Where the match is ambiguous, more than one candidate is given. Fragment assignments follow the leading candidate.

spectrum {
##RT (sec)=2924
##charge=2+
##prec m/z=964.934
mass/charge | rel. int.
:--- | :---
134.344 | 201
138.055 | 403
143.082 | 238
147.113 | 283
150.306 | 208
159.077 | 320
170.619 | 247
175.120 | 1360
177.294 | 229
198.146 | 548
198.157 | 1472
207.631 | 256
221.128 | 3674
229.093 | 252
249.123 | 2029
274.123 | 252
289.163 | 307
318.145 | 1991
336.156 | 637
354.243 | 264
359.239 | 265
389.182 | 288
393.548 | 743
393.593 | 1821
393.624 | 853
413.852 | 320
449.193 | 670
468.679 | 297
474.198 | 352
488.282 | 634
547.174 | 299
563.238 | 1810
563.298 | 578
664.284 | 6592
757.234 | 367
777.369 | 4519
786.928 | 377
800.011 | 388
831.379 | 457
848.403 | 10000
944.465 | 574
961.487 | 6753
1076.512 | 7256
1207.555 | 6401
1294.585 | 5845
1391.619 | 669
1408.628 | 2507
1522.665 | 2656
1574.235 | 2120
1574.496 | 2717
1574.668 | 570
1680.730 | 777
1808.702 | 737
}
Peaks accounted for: 848.403 is y7; 1076.512 is y9; 961.487 is y8; 664.284 is y5; 1207.555 is y10; 1294.585 is y11; 777.369 is y6; 221.128 is a2; 1522.665 is y13; 1408.628 is y12; 249.123 is b2; 318.145 is b3-H2O; 563.238 is y4; 175.120 is y1; 1680.730 is y15; 449.193 is y3; 1391.619 is y12-NH3; 336.156 is b3; 944.465 is y8-NH3; 831.379 is y7-NH3; 159.077 is SA internal; 289.163 is y2; 389.182 is b4-H2O; 229.093 is NN internal
Putative peptide: TFSANNSMDIALTNC(cam)NR
Confidence: secure
Other candidates: n/a
Theoretical neutral mass: 1927.8516 Da; Bond coverage: 15 of 16

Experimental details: The sample material stems from Schistosoma mansoni. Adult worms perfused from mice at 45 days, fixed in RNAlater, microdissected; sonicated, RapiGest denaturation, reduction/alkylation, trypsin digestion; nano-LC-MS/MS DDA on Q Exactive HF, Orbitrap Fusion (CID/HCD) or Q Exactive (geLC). Recorded for this sample: material: esophageal fragment; time: adult, 45 days after mouse infection. The sample was digested using trypsin.